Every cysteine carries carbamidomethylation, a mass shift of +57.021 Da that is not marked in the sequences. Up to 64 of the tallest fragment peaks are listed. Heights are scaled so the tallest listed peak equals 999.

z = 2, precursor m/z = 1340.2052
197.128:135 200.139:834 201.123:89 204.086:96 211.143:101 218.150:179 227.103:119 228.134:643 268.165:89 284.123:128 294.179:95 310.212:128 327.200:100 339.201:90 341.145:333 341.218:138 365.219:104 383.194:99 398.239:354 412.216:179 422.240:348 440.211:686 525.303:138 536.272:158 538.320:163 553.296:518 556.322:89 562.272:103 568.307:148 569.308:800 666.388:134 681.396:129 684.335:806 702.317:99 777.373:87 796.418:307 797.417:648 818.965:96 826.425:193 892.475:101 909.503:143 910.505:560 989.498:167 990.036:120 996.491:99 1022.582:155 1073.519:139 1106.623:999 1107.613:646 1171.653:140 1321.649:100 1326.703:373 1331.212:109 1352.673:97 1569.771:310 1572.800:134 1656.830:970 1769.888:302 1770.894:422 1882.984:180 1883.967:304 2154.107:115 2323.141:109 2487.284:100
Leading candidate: DLKPENVLISNEGYPVIIDFGFAK with an M+1 precursor
Assignment confidence: 90%
Calculated mass: 2677.4003 Da; Matched intensity: 68%; Backbone bonds with an ion: 13 of 23; From protein: Protein kinase domain-containing protein (PTTT1_LOCUS46688, A0A8J9SVI8); Residues: 134-157; Protein's organism: Phaeodactylum tricornutum; Precursor neutral mass: 2678.396 Da (M+1 peak); Order taken from the database: D1-V7, N11-E12, G13-Y14, P15-V16, A23-K24
Assigned peaks:
- 1106.623: y10
- 1656.830: y15
- 200.139: y2-H2O
- 684.335: y6
- 569.308: y5
- 440.211: int PENV
- 797.417: y7
- 910.505: y8
- 553.296: int PENVL
- 1770.894: y16 isotope
- 1326.703: y12
- 422.240: y4
- 341.145: int PEN
- 1569.771: y14
- 796.418: b7
- 1769.888: y16
- 826.425: b15-H2O 2+
- 1882.984: y17
- 218.150: y2
- 538.320: int PVIID
- 1022.582: b9
- 909.503: b8
- 197.128: int PV
- 1572.800: b14
- 310.212: int PVI
- 227.103: int PE
- 1331.212: p-NH3 2+
- 365.219: y3
- 892.475: b8-NH3
- 327.200: int NVL
- 339.201: b3-H2O
- 201.123: a2

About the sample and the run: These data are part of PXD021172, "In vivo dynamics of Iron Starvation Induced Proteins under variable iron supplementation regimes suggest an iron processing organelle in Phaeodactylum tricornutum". Derived from Phaeodactylum tricornutum. Experimental condition: material: cells. For digestion, trypsin was used. Acquisition was done on Q Exactive Plus.